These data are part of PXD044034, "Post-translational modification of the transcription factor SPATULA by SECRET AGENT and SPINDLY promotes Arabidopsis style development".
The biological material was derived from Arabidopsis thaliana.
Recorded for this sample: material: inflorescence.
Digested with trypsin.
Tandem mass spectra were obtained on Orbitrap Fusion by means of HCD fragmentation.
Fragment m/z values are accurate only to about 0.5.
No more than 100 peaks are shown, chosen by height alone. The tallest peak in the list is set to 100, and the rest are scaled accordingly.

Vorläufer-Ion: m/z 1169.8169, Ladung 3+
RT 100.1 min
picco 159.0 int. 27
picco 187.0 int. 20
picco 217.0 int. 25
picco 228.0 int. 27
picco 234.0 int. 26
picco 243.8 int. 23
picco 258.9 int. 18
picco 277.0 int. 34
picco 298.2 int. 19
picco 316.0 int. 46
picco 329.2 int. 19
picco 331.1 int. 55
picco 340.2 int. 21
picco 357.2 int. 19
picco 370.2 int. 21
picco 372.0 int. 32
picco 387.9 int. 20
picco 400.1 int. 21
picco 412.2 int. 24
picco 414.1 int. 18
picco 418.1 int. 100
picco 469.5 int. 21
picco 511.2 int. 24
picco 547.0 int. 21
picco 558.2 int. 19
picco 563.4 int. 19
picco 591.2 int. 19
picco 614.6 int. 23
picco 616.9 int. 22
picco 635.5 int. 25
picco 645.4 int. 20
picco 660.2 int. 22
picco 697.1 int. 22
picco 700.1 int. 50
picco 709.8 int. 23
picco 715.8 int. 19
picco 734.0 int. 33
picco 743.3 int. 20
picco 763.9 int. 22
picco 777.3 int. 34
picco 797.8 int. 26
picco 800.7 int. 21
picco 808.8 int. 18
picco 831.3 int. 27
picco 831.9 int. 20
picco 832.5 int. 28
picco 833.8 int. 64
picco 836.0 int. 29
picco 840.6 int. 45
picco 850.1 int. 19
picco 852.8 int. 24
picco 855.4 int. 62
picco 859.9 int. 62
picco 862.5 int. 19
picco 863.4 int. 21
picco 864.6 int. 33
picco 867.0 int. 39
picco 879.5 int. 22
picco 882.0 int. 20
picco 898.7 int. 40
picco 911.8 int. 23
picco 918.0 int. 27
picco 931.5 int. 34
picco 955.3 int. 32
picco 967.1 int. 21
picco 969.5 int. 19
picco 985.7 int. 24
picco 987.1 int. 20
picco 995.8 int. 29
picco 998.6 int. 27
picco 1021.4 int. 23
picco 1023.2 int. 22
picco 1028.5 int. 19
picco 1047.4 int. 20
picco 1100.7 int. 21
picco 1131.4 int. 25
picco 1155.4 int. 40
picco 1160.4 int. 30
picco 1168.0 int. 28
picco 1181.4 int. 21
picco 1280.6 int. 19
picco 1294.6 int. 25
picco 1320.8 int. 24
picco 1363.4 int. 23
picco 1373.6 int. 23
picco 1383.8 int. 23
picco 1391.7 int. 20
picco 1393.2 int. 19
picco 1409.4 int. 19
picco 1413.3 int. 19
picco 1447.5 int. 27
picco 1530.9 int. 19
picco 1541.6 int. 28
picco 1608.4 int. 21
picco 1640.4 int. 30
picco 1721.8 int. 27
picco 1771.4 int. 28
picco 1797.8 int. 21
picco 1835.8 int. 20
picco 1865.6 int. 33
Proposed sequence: VSSSSVGASGNETDEYDCESEEGGEAVVDEAPSSK
Certainty: leaning, 70%
Neutral mass: 3506.429 Da
Matched peaks:
m/z 234.0: y(2)
m/z 418.1: y(4)
m/z 832.5: y(8)
m/z 931.5: y(9)
m/z 1131.4: y(11)
m/z 911.8: y(18)^2
m/z 969.5: y(19)^2
m/z 1373.6: y(26)^2
m/z 1530.9: y(30)^2
m/z 187.0: b(2)
m/z 1160.4: b(23)^2
m/z 400.1: y(4)-H2O